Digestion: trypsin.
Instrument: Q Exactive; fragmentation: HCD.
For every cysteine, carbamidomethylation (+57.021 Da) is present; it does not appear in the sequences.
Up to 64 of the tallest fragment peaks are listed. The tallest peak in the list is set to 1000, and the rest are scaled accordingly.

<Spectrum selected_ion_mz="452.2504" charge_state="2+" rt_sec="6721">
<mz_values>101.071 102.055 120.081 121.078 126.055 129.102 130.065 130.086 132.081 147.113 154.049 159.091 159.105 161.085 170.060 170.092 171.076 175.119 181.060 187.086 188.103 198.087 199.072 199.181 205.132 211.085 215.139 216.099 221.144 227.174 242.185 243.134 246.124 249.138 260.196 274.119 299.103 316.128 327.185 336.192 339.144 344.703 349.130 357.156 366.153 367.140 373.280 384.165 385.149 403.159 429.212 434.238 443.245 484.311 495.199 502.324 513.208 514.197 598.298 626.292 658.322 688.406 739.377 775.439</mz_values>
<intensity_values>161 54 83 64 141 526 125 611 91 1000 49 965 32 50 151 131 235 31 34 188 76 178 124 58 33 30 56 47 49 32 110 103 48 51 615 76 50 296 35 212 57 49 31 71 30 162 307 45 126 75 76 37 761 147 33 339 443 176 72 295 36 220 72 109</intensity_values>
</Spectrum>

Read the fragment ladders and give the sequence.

Precursor neutral mass is 902.486 Da (m/z 452.2504, charge state 2+).

y series, read from the C-terminus, starting from water plus a proton (19.018):
y1 147.113: +128.095 = K
y2 260.196: +113.083 = L/I
y3 373.280: +113.084 = L/I
y4 502.324: +129.044 = E
y5 688.406: +186.082 = W
y6 775.439: +87.033 = S
Gap from the last y ion to MH+: 128.05 = Q

The peptide matched here is QSWEILK; its mass is calculated as 902.486 Da. The ladders do not distinguish L from I.

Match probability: 0.98
Fragment ions:
101.071 → a1
102.055 → imm E
129.102 → y1-H2O
130.086 → y1-NH3
147.113 → y1
159.091 → imm W
188.103 → a2
198.087 → b2-H2O
199.072 → b2-NH3
199.181 → int. IL-CO
215.139 → int. EI-CO
216.099 → b2
227.174 → int. IL
242.185 → y2-H2O
243.134 → int. EI
246.124 → int. SW-CO
260.196 → y2
274.119 → int. SW
316.128 → int. WE
336.192 → y5-NH3++
344.703 → y5++
373.280 → y3
384.165 → b3-H2O
385.149 → b3-NH3
403.159 → int. SWE
429.212 → int. WEI
443.245 → parent-H2O++
484.311 → y4-H2O
502.324 → y4
513.208 → b4-H2O
514.197 → b4-NH3
626.292 → b5-H2O
688.406 → y5
739.377 → b6-H2O
775.439 → y6